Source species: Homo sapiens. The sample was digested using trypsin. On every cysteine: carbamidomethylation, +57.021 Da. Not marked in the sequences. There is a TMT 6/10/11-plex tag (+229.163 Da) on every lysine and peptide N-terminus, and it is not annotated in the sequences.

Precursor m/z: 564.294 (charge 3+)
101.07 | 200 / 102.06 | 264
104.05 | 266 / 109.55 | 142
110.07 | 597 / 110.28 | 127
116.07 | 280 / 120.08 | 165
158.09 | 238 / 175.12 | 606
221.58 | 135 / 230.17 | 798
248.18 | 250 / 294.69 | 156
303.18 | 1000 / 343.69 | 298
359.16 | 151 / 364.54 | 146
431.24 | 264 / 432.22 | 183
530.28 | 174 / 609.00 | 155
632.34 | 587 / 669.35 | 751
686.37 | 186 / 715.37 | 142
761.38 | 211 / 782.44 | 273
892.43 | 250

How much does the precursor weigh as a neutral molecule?
That works out to 1689.860 Da: (m/z − 1.00728) × 3.

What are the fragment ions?
mz,ion
175.12,y1
303.18,y2
432.22,y3
632.34,y5
761.38,y6
892.43,y7
343.69,b4^2
530.28,b7^2
158.09,y1-NH3
669.35,b4-NH3
782.44,b5-NH3
101.07,imm. Q
102.06,imm. E
104.05,imm. M
230.17,tag ion

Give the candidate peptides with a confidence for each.
1. RQGDLMESLEQR, very high, 98%

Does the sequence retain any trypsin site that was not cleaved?
1, after R1.

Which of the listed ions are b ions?
b4 and b7.

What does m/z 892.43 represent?
m/z 892.43 corresponds to y7, i.e. the last 7 residues (MESLEQR), charge 1+.

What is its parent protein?
Inhibitor of nuclear factor kappa-B kinase subunit alpha (CHUK, O15111), residues 552 to 563.